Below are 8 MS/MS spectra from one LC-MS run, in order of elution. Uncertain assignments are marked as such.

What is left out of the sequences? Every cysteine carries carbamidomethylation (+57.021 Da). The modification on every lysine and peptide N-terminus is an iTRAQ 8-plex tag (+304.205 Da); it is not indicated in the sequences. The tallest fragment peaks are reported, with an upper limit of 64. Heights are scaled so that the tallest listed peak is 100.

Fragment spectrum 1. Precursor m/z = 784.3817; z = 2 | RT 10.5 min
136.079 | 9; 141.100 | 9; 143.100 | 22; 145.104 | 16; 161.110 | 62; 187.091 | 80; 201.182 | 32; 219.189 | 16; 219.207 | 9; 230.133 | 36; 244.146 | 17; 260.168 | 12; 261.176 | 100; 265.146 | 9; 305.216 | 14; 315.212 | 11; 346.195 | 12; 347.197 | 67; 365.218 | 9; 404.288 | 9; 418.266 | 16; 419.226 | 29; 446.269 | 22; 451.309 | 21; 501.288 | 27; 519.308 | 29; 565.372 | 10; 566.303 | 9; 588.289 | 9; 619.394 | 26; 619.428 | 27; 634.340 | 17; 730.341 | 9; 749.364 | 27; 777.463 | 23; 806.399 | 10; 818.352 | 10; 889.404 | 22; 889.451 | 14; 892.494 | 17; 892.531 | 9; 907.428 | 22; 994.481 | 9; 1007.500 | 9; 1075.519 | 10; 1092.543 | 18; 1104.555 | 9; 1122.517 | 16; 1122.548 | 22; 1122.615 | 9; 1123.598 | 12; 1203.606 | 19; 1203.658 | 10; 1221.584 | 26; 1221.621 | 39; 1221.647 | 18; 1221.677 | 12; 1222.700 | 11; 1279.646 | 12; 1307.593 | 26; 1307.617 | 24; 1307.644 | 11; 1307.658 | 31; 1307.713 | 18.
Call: no confident match

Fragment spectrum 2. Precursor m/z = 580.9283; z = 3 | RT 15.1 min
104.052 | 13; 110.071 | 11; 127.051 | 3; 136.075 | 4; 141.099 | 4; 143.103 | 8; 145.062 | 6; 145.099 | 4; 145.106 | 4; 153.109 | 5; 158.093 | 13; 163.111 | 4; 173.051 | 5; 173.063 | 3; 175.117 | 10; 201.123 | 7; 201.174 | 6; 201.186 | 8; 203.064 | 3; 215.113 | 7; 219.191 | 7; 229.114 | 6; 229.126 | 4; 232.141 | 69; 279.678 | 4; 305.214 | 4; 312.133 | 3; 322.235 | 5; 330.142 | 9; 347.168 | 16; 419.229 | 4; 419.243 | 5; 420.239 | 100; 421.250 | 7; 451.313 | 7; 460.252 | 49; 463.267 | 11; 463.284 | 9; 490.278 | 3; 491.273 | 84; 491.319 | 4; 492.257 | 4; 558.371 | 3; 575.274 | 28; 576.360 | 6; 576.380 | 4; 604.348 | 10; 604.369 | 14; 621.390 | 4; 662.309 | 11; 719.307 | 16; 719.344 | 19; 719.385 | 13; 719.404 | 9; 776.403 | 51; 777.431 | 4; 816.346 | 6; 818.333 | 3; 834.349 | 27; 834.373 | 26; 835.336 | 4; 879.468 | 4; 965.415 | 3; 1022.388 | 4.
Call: unknown

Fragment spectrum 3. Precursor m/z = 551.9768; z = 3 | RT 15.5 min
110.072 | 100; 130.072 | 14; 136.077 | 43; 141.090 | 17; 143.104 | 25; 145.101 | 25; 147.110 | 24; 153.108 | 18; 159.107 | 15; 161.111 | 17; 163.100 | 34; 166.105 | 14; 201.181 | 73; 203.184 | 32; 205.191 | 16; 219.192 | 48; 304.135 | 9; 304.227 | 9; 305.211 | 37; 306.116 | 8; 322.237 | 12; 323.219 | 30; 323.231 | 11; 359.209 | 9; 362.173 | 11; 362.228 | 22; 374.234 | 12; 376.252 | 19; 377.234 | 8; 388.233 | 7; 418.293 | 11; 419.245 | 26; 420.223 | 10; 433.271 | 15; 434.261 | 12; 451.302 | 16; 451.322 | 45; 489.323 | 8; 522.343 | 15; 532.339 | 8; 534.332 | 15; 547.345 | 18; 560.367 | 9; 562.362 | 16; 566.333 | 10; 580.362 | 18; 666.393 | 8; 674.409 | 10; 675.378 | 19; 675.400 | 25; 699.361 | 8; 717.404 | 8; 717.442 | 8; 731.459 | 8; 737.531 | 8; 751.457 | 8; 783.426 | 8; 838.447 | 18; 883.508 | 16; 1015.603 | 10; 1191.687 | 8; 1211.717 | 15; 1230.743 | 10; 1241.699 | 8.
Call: ALADYVHEK (fairly confident, 95%)
Ions assigned: 110.072 -> immonium H | 451.322 -> y1 | 136.077 -> immonium Y | 305.211 -> cleaved tag | 675.400 -> b4 | 376.252 -> b1 | 838.447 -> b5 | 580.362 -> y2 | 562.362 -> y2-H2O | 560.367 -> b3 | 359.209 -> y3++ | 489.323 -> b2 | 717.404 -> y3

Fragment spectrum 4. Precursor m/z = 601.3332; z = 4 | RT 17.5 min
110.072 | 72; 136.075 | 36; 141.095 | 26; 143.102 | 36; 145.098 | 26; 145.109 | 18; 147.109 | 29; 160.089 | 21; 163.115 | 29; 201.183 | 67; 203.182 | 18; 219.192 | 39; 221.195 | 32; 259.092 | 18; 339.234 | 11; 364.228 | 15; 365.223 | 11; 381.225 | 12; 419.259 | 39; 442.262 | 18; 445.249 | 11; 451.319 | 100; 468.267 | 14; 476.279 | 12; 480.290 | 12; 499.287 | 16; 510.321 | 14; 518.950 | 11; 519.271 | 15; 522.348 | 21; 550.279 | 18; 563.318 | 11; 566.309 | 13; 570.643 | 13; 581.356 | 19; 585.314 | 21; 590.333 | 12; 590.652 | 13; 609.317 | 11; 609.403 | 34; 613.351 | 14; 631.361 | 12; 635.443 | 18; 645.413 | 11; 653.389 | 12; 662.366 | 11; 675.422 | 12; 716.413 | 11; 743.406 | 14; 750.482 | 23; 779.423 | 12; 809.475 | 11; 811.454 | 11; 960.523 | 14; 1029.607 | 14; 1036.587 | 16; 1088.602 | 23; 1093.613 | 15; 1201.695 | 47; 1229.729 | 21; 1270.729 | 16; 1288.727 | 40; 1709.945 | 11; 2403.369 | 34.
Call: no reliable match

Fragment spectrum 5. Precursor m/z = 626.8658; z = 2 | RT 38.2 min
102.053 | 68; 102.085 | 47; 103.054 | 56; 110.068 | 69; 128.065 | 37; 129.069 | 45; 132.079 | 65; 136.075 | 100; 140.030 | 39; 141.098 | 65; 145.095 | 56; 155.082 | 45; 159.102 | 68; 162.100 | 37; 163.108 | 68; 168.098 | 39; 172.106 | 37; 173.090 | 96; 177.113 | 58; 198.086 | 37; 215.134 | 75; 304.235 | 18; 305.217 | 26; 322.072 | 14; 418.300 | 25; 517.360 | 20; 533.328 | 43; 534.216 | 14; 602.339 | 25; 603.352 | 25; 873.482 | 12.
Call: unidentified

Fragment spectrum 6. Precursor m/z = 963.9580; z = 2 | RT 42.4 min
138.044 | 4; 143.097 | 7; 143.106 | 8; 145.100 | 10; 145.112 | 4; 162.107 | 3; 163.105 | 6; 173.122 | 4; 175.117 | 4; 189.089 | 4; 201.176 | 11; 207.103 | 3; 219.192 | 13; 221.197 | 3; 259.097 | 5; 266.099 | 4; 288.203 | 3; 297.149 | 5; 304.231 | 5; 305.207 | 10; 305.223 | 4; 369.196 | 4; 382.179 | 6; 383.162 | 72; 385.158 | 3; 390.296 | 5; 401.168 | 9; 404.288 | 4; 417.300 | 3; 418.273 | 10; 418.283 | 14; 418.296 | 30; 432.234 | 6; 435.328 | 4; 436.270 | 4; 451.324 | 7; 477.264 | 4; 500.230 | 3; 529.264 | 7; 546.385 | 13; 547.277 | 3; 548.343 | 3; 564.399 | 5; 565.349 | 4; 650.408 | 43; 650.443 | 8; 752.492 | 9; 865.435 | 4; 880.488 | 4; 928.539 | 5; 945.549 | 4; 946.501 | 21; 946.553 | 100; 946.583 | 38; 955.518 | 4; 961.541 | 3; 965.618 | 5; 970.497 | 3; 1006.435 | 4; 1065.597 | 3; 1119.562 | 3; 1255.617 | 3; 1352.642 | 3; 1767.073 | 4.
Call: no confident match

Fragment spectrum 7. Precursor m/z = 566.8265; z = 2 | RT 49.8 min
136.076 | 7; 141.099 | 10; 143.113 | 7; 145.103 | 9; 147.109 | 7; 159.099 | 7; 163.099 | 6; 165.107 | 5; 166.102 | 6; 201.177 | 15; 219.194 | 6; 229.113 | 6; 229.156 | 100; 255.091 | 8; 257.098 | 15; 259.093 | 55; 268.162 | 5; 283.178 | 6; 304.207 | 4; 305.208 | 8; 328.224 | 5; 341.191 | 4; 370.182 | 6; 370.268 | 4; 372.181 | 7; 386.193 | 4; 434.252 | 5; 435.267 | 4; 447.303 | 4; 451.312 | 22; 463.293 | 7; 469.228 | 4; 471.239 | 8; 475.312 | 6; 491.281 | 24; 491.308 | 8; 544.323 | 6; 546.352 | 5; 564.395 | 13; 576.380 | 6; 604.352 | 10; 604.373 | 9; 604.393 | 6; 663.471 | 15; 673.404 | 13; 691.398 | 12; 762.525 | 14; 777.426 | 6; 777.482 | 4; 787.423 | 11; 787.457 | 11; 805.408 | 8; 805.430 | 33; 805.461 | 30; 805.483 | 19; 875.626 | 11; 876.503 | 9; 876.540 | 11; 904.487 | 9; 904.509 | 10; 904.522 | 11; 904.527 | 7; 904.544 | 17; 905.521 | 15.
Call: WLSNVPL (leaning, 75%)
Ions assigned: 229.156 -> y2 | 805.461 -> b4 | 491.281 -> b1 | 673.404 -> b3-H2O | 691.398 -> b3 | 904.522 -> b5 | 787.457 -> b4-H2O | 876.540 -> a5 | 604.373 -> b2 | 305.208 -> cleaved tag | 463.293 -> a1 | 576.380 -> a2 | 328.224 -> y3

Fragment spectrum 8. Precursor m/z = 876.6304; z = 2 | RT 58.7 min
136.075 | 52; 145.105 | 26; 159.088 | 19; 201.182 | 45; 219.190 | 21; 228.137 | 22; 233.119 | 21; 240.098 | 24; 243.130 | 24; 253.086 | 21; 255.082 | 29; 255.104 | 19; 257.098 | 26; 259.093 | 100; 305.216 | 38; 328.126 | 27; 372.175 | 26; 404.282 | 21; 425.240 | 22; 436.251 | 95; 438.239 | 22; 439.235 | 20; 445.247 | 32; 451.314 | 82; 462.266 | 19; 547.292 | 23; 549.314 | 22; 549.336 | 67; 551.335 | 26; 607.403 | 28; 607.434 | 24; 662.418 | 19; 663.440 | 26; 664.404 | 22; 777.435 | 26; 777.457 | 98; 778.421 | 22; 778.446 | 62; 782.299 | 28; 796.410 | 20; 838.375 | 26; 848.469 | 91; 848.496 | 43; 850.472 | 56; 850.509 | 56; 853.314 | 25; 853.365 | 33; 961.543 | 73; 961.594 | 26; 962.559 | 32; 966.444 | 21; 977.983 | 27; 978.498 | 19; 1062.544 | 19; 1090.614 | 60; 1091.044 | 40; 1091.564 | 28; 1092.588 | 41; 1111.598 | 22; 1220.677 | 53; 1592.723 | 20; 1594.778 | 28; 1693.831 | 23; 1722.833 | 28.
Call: unknown

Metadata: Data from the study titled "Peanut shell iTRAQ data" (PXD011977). Source organism: Arachis hypogaea. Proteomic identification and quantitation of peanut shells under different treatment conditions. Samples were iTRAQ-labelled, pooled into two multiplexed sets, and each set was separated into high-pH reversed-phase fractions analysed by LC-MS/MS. Sample details: run type: fraction series; material: shell; extract: high-pH reversed-phase peptide fraction; itraq channels: mixed treatment conditions. Proteolytic enzyme: trypsin. Recorded on TripleTOF 5600.